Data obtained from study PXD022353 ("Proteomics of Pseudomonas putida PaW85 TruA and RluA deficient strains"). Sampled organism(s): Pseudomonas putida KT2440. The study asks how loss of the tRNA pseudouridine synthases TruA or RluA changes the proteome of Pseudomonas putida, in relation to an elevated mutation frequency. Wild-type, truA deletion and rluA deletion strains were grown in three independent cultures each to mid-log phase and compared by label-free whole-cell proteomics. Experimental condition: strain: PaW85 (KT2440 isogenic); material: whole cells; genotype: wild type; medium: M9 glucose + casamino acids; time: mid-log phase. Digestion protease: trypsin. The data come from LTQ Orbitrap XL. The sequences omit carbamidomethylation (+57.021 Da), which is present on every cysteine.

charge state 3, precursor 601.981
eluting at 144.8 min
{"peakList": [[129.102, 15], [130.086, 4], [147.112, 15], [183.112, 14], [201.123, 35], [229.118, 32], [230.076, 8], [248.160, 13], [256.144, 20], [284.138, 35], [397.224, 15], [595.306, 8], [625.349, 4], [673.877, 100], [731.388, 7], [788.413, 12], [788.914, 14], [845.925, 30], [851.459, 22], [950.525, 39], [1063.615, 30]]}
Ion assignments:
| m/z | ion |
|---|---|
| 147.11 | y1 +K |
| 248.16 | y2 +T |
| 595.31 | y5 +AEF |
| 851.46 | y7 +QK |
| 950.53 | y8 +V |
| 1063.62 | y9 +L |
| 625.35 | y10^2 +W |
| 673.88 | y11^2 +P |
| 731.39 | y12^2 +D |
| 788.41 | y13^2 +N |
| 845.93 | y14^2 +D |
| 229.12 | b2 +ID |
| 129.10 | y1-18 |
| 130.09 | y1-17 |
| 201.12 | a2 |
| 230.08 | int(DN) |
| 256.14 | int(PW-28) |
| 284.14 | int(PW) |
| 397.22 | int(PWL) |
| 788.91 | y13^2 isotope |
Interpretation: IDNDPWLVQKAEFTK
How sure: 0.99
Also possible: none
Modified residues: none | Chemical formula: C83H126N20O25 | Intensity explained: 97% | Cleavages seen: 11 of 14 | Protein: Elongation factor P (efp, Q88LS0) | Position in protein: 15-29 | Neutral mass: 1802.921 Da